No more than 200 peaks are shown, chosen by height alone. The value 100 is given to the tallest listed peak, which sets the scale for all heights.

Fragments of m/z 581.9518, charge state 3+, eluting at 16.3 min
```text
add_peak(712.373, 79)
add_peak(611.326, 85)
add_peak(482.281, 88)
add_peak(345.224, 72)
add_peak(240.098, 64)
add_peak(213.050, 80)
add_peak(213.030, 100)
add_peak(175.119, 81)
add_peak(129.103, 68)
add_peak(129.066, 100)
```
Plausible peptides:
#1 EQAERFDGVTEHAVR	90%
Calculated mass: 1742.8336 Da; Error: -0.0 ppm; Intensity explained: 57%; Cleavages seen: 5 of 14; Observed mass: 1742.834 Da; Order not shown by the fragments: E1-V9, A13-V14
Explained peaks:
y1	175.119
b2-H2O	240.098
y3	345.224
y4	482.281
y5	611.326
y6	712.373

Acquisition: Sample origin: Microbacterium sp. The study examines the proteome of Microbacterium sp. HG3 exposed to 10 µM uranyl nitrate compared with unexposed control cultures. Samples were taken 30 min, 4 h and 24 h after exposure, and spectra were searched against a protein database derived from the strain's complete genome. Sample details: strain: HG3. Cleavage enzyme: trypsin. Acquisition was done on Q Exactive HF.